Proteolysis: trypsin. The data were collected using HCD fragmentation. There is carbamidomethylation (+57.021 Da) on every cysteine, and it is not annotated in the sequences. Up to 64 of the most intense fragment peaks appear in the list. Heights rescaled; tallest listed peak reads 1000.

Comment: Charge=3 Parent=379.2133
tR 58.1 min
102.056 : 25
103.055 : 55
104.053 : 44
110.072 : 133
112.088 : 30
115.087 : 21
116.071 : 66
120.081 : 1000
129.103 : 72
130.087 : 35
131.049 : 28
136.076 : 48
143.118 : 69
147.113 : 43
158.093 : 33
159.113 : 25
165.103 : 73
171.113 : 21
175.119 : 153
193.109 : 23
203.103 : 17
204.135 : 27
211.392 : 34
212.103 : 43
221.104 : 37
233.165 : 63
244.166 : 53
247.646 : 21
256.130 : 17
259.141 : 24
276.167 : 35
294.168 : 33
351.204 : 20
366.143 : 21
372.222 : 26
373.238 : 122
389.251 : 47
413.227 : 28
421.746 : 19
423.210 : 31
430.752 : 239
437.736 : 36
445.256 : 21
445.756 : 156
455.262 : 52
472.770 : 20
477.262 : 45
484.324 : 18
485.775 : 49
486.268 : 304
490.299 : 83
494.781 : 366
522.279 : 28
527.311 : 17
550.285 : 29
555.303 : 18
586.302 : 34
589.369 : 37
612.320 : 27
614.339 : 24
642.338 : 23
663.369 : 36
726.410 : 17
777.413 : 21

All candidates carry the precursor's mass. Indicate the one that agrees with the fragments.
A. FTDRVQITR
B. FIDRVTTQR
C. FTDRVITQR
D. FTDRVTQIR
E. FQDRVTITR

E
Looking at matched b and y ions, we get 4 for A, 2 for B, 2 for C, 2 for D and 8 for E.

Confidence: 0.99
Explained peaks: y1 at 175.119 | y2 at 276.167 | y3 at 389.251 | y4 at 490.299 | y5 at 589.369 | y6++ at 373.238 | y7++ at 430.752 | y8++ at 494.781 | y1-NH3 at 158.093 | y2-NH3 at 259.141 | y3-NH3 at 372.222 | y7-H2O++ at 421.746 | y8-H2O++ at 485.775 | y8-NH3++ at 486.268 | R-NH3 immonium at 112.088 | F immonium at 120.081